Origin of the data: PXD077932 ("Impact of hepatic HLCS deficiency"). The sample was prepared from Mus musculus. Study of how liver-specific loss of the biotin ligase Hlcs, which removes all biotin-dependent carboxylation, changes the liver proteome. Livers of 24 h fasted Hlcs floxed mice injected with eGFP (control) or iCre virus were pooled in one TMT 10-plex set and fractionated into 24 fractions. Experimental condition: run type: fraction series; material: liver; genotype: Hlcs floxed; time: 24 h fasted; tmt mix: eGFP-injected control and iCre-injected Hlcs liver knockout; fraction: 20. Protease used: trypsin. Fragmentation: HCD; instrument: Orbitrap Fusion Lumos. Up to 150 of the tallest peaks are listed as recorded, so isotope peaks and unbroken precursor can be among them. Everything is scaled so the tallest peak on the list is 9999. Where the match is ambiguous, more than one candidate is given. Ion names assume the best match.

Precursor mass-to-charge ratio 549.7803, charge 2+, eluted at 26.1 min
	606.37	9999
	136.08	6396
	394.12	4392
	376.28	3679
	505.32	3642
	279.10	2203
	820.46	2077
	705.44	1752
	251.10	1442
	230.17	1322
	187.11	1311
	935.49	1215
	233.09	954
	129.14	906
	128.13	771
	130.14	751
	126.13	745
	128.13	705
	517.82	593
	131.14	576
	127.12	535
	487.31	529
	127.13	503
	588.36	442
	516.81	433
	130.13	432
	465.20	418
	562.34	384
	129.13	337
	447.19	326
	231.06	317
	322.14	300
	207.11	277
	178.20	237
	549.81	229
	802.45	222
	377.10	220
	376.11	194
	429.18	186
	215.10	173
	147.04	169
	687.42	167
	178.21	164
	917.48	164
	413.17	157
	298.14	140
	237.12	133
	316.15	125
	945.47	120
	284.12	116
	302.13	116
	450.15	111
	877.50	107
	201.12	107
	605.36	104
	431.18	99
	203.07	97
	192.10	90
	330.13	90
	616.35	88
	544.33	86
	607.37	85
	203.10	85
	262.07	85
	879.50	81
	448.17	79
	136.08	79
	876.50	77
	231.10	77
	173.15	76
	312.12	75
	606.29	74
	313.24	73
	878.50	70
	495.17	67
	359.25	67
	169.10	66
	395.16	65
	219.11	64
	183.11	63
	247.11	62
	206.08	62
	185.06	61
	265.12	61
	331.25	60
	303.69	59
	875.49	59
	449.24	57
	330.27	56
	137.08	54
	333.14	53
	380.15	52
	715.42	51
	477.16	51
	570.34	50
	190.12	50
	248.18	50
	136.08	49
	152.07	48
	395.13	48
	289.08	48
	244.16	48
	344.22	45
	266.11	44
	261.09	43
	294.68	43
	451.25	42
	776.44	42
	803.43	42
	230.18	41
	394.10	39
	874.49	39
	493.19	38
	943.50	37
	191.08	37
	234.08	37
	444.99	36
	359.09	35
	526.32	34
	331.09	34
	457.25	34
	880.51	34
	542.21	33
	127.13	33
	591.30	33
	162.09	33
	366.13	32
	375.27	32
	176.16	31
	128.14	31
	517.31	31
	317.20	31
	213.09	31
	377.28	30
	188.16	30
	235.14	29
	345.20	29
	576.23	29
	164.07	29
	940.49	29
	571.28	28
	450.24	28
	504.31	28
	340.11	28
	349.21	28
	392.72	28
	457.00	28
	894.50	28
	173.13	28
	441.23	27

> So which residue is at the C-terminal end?
K, that is, lysine.

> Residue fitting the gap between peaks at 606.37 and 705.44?
Difference 99.07, in line with valine (V) (residue mass 99.07).

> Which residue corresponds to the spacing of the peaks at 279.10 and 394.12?
Delta = 115.02; match: aspartate (D) (residue mass 115.03).

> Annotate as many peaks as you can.
  606.37 y3
  136.08 imm. Y
  394.12 b3
  376.28 y1
  505.32 y2
  279.10 b2
  820.46 y5
  705.44 y4
  251.10 a2
  230.17 whole tag
  187.11 int DV-CO
  935.49 y6
  129.14 reporter
  128.13 reporter
  130.14 reporter
  126.13 reporter
  128.13 reporter
  131.14 reporter
  127.12 reporter
  487.31 y2-H2O
  127.13 reporter
  588.36 y3-H2O
  130.13 reporter
  465.20 a4
  129.13 reporter
  231.06 int DD
  802.45 y5-H2O
  376.11 b3-H2O
  215.10 int DV
  687.42 y4-H2O
  917.48 y6-H2O
  298.14 int DVT-H2O
  316.15 int DVT
  201.12 int VT
  431.18 int DDVT
  203.07 int DD-CO
  330.13 int DDV
  607.37 y3 isotope
  203.10 int TE-CO
  231.10 int TE
  359.25 y1-NH3
  183.11 int VT-H2O
  137.08 imm. Y isotope
  395.13 b3 isotope
  344.22 y4-H2O^2+
  261.09 b2-H2O
  803.43 y5-NH3
  493.19 b4
  127.13 reporter
  366.13 a3
  128.14 reporter
  213.09 int TE-H2O
  377.28 y1 isotope
  576.23 b5-H2O
  173.13 int VT-CO

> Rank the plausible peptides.
YDDVTEK[TMT6plex] (0.99)

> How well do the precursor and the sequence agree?
A theoretical m/z of 549.7795 puts the error at +1.5 ppm.

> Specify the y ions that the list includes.
y1, y2, y3, y4, y5 and y6.